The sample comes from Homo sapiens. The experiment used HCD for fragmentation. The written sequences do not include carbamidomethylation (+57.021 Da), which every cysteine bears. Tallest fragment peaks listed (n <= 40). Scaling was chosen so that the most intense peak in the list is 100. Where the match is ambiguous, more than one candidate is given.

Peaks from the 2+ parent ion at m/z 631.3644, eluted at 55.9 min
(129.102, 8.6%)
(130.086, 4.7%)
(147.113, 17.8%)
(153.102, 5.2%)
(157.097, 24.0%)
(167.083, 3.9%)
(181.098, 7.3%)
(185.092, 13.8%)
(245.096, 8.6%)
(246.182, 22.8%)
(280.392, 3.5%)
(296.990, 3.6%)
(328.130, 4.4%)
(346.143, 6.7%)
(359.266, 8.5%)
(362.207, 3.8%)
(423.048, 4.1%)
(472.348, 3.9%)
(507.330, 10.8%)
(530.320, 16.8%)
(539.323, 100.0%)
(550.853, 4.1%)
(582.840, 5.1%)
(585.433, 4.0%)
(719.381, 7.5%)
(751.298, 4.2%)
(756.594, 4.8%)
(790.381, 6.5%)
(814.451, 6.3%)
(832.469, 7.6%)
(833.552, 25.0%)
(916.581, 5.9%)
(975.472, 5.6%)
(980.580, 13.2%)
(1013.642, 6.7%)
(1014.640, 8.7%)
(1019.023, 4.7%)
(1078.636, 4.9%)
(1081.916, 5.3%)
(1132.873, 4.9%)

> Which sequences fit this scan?
- PSPM[+15.9949]TFLLLVK (prob. 0.99)

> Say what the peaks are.
- y9^2, 539.323
- y7, 833.552
- a2, 157.097
- y2, 246.182
- y1, 147.113
- y9-H2O^2, 530.320
- b2, 185.092
- y8, 980.580
- y1-H2O, 129.102
- int PM[+15.9949], 245.096
- y3, 359.266
- int PM[+15.9949]TFLL, 719.381
- int PM[+15.9949]T, 346.143
- y9-CH4SO, 1013.642
- b7, 790.381
- y8-CH4SO, 916.581
- y10^2, 582.840
- y1-NH3, 130.086
- int PM[+15.9949]T-H2O, 328.130
- y5, 585.433
- y4, 472.348
- b2-H2O, 167.083
- int TFL, 362.207